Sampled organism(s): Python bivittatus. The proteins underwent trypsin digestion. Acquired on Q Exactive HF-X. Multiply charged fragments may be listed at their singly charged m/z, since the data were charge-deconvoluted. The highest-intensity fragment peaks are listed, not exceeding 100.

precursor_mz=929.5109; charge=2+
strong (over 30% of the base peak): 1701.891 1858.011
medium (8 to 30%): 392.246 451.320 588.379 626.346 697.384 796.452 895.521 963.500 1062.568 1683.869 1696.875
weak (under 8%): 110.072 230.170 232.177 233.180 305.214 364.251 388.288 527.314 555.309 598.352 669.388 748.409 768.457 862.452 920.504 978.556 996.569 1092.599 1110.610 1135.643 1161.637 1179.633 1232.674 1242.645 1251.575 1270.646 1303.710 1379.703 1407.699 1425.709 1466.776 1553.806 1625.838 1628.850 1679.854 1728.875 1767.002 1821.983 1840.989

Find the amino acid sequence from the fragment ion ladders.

In neutral form, the 2+ precursor at m/z 929.5109 has a mass of 1857.007 Da.

y ions in order from the C-terminus, measured from water plus a proton (19.018):
y1 451.320: +432.302 = K(+304.21)
y2 588.379: +137.059 = H
y3 748.409: +160.030 = C(+57.02)
y4 862.452: +114.043 = N
y5 963.500: +101.048 = T
y6 1062.568: +99.068 = V
y7 1161.637: +99.069 = V
y8 1232.674: +71.037 = A
y9 1303.710: +71.036 = A
y10 1466.776: +163.066 = Y
Beyond the last y ion, up to the whole peptide (MH+): 391.24 = S with the terminal +304.21

b fragments, read from the N-terminus, starting with one proton (1.007):
b1 392.246: +391.239 = S with the terminal +304.21
b2 555.309: +163.063 = Y
b3 626.346: +71.037 = A
b4 697.384: +71.038 = A
b5 796.452: +99.068 = V
b6 895.521: +99.069 = V
b7 996.569: +101.048 = T
b8 1110.610: +114.041 = N
b9 1270.646: +160.036 = C(+57.02)
b10 1407.699: +137.053 = H
(MH+ - H2O) less the final b ion: 432.30 = K(+304.21)

(+304.21)-SYAAVVTNC(+57.02)HK(+304.21), calculated mass 1857.006 Da, is the peptide that was matched.

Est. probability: 99%
Fragment annotation: 110.07 imm(H) | 305.21 whole tag | 364.25 a1 | 392.25 b1 | 451.32 y1 | 527.31 a2 | 555.31 b2 | 588.38 y2 | 598.35 a3 | 626.35 b3 | 669.39 a4 | 697.38 b4 | 748.41 y3 | 768.46 a5 | 796.45 b5 | 862.45 y4 | 895.52 b6 | 920.50 prec-H2O^2 | 963.50 y5 | 978.56 b7-H2O | 996.57 b7 | 1062.57 y6 | 1092.60 b8-H2O | 1110.61 b8 | 1161.64 y7 | 1232.67 y8 | 1242.65 a9 | 1270.65 b9 | 1303.71 y9 | 1379.70 a10 | 1407.70 b10 | 1466.78 y10 | 1858.01 prec